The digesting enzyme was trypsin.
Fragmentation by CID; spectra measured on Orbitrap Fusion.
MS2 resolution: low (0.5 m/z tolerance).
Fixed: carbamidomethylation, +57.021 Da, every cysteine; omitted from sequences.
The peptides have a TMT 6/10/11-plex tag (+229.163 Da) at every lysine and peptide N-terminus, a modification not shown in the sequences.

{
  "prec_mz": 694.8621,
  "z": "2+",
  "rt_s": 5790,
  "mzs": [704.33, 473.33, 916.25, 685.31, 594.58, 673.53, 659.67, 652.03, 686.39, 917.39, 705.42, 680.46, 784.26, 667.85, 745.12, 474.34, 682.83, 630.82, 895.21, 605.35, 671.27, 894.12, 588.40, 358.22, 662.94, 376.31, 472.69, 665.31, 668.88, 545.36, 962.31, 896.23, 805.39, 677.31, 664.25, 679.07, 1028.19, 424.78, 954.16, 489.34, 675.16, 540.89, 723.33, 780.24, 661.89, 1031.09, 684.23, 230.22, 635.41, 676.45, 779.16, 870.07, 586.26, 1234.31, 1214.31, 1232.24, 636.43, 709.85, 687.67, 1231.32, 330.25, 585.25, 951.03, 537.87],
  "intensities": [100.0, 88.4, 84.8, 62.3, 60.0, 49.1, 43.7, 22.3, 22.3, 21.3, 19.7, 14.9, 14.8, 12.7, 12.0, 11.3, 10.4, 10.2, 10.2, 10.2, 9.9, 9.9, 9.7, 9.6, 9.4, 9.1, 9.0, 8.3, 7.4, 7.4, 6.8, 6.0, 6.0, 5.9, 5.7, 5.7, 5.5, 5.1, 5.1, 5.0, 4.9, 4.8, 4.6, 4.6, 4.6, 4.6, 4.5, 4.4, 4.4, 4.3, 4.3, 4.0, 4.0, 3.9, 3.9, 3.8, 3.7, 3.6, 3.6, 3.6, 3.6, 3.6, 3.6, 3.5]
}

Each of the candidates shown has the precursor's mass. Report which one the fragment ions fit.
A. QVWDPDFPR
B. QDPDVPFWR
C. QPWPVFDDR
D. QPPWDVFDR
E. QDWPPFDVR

B - QDPDVPFWR. Matched b and y ion counts: 4 for A, 10 for B, 3 for C, 3 for D and 6 for E.

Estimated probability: 0.98
Explained peaks: [(704.33, "y5"), (473.33, "b2"), (916.25, "y7"), (685.31, "b4"), (686.39, "b4 iso1"), (917.39, "y7 iso1"), (705.42, "y5 iso1"), (784.26, "b5"), (474.34, "b2 iso1"), (605.35, "y4"), (588.40, "y4-17"), (358.22, "b1"), (330.25, "a1")]